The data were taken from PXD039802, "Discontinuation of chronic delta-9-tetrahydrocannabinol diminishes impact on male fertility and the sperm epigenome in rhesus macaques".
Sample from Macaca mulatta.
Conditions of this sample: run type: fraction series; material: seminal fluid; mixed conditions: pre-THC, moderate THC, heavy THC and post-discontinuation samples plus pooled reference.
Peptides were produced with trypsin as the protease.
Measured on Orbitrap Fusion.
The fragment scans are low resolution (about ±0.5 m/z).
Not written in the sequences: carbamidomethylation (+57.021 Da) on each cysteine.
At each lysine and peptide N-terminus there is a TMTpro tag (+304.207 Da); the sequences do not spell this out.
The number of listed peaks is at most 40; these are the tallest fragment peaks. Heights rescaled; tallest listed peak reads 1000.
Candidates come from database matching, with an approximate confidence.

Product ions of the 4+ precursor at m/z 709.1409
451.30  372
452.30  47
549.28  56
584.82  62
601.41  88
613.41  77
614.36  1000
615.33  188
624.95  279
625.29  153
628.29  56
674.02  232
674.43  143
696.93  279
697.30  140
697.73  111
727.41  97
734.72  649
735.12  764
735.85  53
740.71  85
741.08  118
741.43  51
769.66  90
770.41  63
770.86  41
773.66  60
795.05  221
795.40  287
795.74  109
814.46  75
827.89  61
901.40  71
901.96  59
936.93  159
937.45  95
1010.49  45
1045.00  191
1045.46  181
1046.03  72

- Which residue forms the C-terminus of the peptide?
  Lysine, K.

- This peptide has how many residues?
  The peptide is 21 residues long.

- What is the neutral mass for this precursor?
  In daltons, 2832.534, from (m/z − 1.00728) × 4.

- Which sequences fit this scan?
  GTHVDLGLASANVDFAFSLYK
P(correct): 99%
Other possibilities: none

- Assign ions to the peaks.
  451.30 y1; 452.30 y1 isotope; 549.28 b8^2+; 584.82 b9^2+; 614.36 y2; 615.33 y2 isotope; 628.29 b10^2+; 727.41 y3; 770.41 b13^2+; 827.89 b14^2+; 901.40 b15^2+; 936.93 b16^2+; 1045.00 b18-H2O^2+

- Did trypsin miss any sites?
  No missed cleavages.